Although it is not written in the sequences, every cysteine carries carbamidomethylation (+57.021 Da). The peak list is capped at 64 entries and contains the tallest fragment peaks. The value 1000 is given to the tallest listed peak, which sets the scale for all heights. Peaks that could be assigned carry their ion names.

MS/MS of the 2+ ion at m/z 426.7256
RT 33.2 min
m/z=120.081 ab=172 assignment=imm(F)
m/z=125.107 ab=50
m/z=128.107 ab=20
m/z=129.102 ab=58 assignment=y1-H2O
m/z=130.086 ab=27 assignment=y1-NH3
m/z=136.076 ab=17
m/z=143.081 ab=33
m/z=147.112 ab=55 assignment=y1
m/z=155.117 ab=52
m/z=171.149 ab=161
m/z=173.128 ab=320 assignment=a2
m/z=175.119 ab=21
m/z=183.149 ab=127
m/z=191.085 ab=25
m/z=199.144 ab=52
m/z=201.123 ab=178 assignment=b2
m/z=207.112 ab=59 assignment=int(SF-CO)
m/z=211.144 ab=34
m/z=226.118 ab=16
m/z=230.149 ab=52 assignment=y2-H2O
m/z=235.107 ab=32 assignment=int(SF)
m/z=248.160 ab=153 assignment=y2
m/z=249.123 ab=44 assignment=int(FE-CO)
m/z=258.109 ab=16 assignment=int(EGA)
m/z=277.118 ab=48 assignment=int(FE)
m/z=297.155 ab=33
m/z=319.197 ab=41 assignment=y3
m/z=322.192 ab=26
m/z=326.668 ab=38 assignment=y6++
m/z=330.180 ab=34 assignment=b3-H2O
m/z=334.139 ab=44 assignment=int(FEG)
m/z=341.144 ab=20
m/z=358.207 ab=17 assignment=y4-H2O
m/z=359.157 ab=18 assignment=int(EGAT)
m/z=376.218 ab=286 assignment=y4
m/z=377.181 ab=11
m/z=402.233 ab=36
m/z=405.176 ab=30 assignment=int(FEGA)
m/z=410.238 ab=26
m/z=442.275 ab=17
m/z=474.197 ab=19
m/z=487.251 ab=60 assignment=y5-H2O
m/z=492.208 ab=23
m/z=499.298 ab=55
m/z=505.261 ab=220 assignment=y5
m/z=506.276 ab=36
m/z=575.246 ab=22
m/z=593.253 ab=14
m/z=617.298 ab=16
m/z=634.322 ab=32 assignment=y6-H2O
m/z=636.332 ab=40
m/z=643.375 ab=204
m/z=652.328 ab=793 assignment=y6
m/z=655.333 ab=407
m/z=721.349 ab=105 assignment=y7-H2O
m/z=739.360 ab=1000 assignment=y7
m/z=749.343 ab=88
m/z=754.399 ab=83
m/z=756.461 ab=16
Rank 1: LSFEGATK (confidence 99%)
PTMs: none
Formula: C38H61N9O13
Mass error: -2.6 ppm
Intensity explained: 69%
Bonds covered: 7 of 7
Protein match: Exosome complex component RRP40 (EXOSC3, Q9NQT5)
Protein positions: 144-151
Observed mass: 851.437 Da

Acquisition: Source organism: Homo sapiens. Fragmentation by HCD.